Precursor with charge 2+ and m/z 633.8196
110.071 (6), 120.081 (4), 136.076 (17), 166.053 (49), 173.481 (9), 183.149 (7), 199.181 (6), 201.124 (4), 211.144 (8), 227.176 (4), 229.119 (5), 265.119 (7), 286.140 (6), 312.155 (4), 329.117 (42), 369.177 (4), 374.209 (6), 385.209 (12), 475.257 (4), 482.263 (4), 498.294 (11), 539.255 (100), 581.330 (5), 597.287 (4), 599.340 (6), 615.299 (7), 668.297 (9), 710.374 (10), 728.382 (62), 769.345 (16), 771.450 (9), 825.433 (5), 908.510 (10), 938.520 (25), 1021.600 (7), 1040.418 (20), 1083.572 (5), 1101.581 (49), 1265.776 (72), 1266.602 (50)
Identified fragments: y1 +M(+15.99) at 166.053; y2 +Y at 329.117; y4 +PL at 539.255; y5 +E at 668.297; y6 +T at 769.345; b4 at 385.209; b5 +I at 498.294; b6 +T at 599.340; b7 +E at 728.382; b8 +P at 825.433; b9 +L at 938.520; b10 +Y at 1101.581; y2-CH4SO at 265.119; y4-CH4SO at 475.257; b6-H2O at 581.330; b7-H2O at 710.374; b10-H2O at 1083.572; internal-PL-CO at 183.149; internal-ID-CO at 201.124; internal-PL at 211.144; internal-ID at 229.119; internal-GID at 286.140; internal-PLY at 374.209; Y immonium at 136.076
Candidate sequences:
1) VGIDITEPLYM(+15.99): 99%
Mods: oxidation on M11; Formula: C57H91N11O19S; Monoisotopic mass: 1265.6213 Da; Cleavages seen: 7 of 10; From protein: DNA replication licensing factor MCM4 (MCM4, P33991); Taxon: Homo sapiens; Precursor neutral mass: 1265.625 Da

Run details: Species of origin: Homo sapiens. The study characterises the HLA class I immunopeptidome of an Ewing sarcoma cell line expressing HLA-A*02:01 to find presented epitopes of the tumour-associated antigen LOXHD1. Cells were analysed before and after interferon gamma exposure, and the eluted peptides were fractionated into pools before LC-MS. Sample details: run type: fraction series; strain: SK-N-MC expressing HLA-A*02:01; material: cells; health: Ewing sarcoma; treatment: untreated; extract: HLA class I peptides (bb7.2 immunoprecipitation); fraction: 4. Peptides analyzed as is, no protease digest. The peptides were measured on Orbitrap Fusion.